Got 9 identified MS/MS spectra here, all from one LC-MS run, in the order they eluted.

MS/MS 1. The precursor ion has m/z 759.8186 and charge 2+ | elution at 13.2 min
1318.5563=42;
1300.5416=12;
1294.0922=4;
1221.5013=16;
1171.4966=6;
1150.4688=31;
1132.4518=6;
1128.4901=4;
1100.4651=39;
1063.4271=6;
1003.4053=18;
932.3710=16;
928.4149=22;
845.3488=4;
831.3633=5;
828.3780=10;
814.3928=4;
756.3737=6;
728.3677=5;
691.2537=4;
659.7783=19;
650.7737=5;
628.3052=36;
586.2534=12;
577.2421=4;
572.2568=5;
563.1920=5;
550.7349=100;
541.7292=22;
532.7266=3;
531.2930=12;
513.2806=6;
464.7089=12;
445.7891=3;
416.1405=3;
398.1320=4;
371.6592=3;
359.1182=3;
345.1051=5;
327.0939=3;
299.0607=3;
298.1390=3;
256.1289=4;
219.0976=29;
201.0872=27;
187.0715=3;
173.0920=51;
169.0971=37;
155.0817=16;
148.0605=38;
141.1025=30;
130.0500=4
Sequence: AEPASTRDGAGDGDAE
Estimated probability: 0.99
Theoretical neutral mass: 1517.6230 Da
Share of listed intensity explained: 57%
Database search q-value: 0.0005
Protein: Uncharacterized protein (AFUA_2G05635, A4D9W2)
Fragment annotation:
y1 +E: 148.06
y2 +A: 219.10
y6: 563.19
y8 +GA: 691.25
y11 +TRD: 1063.43
y12 +S: 1150.47
y13 +A: 1221.50
y14 +P: 1318.56
y14^2: 659.78
b2 +AE: 201.09
b3 +P: 298.14
b8: 828.38
b12: 1128.49
b14 +GD: 1300.54
b14^2: 650.77
y1-18: 130.05
y12-18: 1132.45
a2: 173.09
internal PA-28: 141.10
internal PA: 169.10
internal DA: 187.07
internal PAS: 256.13
internal GDGD: 345.11
internal DGDA: 359.12
internal PASTR: 513.28
internal PASTRD: 628.31

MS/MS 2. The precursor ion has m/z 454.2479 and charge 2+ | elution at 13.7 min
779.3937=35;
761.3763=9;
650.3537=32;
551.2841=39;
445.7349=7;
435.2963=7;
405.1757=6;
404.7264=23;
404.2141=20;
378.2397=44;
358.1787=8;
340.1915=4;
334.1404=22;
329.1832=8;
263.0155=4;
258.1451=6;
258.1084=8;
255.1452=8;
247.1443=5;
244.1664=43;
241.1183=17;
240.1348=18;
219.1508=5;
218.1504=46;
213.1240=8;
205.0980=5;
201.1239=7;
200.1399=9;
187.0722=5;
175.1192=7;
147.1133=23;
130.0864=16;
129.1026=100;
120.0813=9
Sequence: KEVFGEAK
Estimated probability: 0.99
Theoretical neutral mass: 906.4811 Da
Share of listed intensity explained: 75%
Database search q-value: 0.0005
Protein: LEA domain protein (AFUA_3G11550, Q4WY27)
Fragment annotation:
y1 +K: 147.11
y2 +A: 218.15
y4 +GE: 404.21
y5 +F: 551.28
y6 +V: 650.35
y7 +E: 779.39
b2 +KE: 258.15
b7: 761.38
y1-18: 129.10
y1-17: 130.09
y2-18: 200.14
y2-17: 201.12
y3-18: 329.18
b2-18: 240.13
b2-17: 241.12
b3-17: 340.19
precursor-17^2: 445.73
internal GE: 187.07
internal FG: 205.10
internal VF-28: 219.15
internal VF: 247.14
internal GEA: 258.11
internal FGE: 334.14
internal FGEA: 405.18
imm(F): 120.08

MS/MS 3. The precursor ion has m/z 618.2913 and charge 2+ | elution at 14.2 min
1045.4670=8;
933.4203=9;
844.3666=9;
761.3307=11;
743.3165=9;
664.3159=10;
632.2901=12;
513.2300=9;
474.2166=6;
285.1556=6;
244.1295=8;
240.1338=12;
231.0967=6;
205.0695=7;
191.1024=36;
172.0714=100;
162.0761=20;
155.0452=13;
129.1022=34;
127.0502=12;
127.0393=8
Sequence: GNIGTEDKTETA
Estimated probability: 0.90
Theoretical neutral mass: 1234.5677 Da
Share of listed intensity explained: 56%
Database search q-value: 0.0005
Protein: Amidase, putative (AFUA_5G10490, Q4WV20)
Fragment annotation:
y2 +TA: 191.10
y6: 664.32
b2 +GN: 172.07
b3 +I: 285.16
y9-18: 933.42
b2-17: 155.05
internal TE: 231.10
internal DK: 244.13
internal TEDK: 474.22

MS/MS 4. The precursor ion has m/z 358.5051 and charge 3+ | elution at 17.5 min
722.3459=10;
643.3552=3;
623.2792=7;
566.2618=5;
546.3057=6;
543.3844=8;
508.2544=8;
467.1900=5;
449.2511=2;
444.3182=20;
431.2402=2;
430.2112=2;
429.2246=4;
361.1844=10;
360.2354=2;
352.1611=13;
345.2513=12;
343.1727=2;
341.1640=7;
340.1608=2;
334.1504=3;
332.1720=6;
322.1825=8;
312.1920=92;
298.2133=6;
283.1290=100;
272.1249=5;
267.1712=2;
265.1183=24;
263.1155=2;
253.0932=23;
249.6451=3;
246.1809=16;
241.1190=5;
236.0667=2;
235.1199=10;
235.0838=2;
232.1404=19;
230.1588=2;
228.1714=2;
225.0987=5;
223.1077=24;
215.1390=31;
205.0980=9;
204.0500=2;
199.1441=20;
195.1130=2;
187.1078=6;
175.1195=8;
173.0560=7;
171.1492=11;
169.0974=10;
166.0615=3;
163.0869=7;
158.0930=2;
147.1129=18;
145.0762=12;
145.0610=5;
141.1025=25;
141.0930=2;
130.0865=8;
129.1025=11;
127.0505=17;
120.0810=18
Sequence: VDHVDFEGR
Estimated probability: 0.99
Theoretical neutral mass: 1072.4938 Da
Share of listed intensity explained: 16%
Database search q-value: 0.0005
Fragment annotation:
y1 +R: 175.12
y2 +G: 232.14
y3 +E: 361.18
y4 +F: 508.25
y5 +D: 623.28
y6 +V: 722.35
y7^2 +H: 430.21
b3 +VDH: 352.16
b5 +VD: 566.26
y1-17: 158.09
y3-18: 343.17
b3-18: 334.15
a2: 187.11
imm(F): 120.08

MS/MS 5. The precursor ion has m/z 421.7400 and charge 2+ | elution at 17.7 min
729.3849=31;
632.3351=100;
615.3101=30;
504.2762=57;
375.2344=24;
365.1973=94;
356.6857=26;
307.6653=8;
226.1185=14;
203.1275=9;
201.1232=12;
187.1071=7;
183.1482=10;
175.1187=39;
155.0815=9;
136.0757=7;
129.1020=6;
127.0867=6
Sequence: LPQESIR
Estimated probability: 0.99
Theoretical neutral mass: 841.4658 Da
Share of listed intensity explained: 91%
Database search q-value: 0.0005
Fragment annotation:
y1 +R: 175.12
y3 +SI: 375.23
y4 +E: 504.28
y5 +Q: 632.34
y6 +P: 729.38
y6^2: 365.20
y5-17: 615.31
y5-18^2: 307.67
y6-17^2: 356.69
a2: 183.15
internal SI: 201.12
internal PQ: 226.12

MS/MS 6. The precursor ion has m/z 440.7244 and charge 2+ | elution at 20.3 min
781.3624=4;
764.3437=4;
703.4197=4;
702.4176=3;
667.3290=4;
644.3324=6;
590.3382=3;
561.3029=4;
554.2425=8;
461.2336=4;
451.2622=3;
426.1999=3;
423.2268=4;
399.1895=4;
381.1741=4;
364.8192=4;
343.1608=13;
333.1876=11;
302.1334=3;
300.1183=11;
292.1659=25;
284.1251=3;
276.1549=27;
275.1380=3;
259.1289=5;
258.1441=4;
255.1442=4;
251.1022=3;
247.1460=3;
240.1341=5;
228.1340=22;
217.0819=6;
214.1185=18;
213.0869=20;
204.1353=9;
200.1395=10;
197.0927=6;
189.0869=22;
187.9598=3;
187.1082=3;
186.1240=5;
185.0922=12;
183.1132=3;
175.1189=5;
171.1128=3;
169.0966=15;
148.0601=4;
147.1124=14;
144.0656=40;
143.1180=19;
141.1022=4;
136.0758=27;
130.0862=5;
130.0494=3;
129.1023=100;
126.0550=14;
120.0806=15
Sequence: VNLDYKE
Estimated probability: 0.98
Theoretical neutral mass: 879.4338 Da
Share of listed intensity explained: 19%
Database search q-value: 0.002
Protein: Allergen Asp f 4 (AFUA_2G03830, O60024)
Fragment annotation:
y1 +E: 148.06
y2 +K: 276.15
y4 +DY: 554.24
y5 +L: 667.33
b2 +VN: 214.12
y1-18: 130.05
y2-18: 258.14
y2-17: 259.13
y6-17: 764.34
b2-17: 197.09
a2: 186.12
imm(Y): 136.08

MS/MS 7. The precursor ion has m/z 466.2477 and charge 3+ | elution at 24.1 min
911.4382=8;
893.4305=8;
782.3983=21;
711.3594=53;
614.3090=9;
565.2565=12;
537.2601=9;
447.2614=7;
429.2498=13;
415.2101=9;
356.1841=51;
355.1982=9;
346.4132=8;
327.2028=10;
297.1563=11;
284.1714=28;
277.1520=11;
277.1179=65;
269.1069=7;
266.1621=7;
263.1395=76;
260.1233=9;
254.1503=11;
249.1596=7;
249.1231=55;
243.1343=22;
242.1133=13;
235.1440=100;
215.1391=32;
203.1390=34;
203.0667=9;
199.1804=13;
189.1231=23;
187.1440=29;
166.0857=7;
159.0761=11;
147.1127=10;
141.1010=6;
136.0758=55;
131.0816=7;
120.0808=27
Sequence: TGTLIEAPAQMHK
Estimated probability: 0.99
Theoretical neutral mass: 1395.7180 Da
Share of listed intensity explained: 30%
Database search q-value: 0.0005
Protein: Multicopper oxidase abr1 (abr1, Q4WZB4)
Fragment annotation:
y1 +K: 147.11
y2 +H: 284.17
y3 +M: 415.21
y5 +AQ: 614.31
y6 +P: 711.36
y6^2: 356.18
y7 +A: 782.40
y8 +E: 911.44
b2 +TG: 159.08
b3 +T: 260.12
y2-18: 266.16
y8-18: 893.43
b3-18: 242.11
b4-18: 355.20
a2: 131.08
internal PAQ: 297.16
internal PAQMH: 565.26

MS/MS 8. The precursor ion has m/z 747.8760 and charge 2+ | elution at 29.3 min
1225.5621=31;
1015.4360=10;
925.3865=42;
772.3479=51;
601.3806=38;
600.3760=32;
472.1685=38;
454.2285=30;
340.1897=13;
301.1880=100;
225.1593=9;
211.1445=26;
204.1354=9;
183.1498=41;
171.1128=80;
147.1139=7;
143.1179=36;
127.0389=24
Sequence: AVVPLENPDGSDPGK
Estimated probability: 0.99
Theoretical neutral mass: 1493.7362 Da
Share of listed intensity explained: 77%
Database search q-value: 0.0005
Protein: chitinase (AFUA_3G07160, A4D9F7)
Fragment annotation:
y1 +K: 147.11
y2 +G: 204.14
y3 +P: 301.19
y8: 772.35
y10 +EN: 1015.44
y12 +PL: 1225.56
b2 +AV: 171.11
a2: 143.12
internal PL-28: 183.15
internal PL: 211.14
internal PLE: 340.19
internal PLEN: 454.23
internal PDGSD: 472.17

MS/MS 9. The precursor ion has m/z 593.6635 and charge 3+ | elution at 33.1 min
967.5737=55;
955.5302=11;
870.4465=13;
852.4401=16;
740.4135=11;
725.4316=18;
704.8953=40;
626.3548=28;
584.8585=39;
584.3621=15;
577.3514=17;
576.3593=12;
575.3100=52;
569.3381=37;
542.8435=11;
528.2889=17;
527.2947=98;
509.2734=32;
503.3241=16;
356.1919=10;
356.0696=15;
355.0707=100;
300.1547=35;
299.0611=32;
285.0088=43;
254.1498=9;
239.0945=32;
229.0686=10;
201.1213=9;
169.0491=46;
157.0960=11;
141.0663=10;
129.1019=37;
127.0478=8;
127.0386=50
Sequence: ADLAGVDGIGGKVVPGPTR
Estimated probability: 0.90
Theoretical neutral mass: 1777.9686 Da
Share of listed intensity explained: 37%
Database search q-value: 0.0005
Protein: Allergen Asp f 4 (AFUA_2G03830, O60024)
Fragment annotation:
y5: 527.29
y6 +V: 626.35
y7 +V: 725.43
y10 +GGK: 967.57
y12^2 +GI: 569.34
y15^2 +GVD: 704.90
y16^2 +A: 740.41
b3 +ADL: 300.15
y3-17: 356.19
b6-18: 509.27
internal VPG: 254.15

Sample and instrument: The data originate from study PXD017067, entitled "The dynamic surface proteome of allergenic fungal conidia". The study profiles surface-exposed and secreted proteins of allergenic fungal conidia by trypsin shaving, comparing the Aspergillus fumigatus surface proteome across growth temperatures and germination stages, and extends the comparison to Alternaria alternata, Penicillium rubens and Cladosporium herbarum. Conditions of this sample: material: resting conidia. Proteolysis: trypsin. The instrument used was Q Exactive.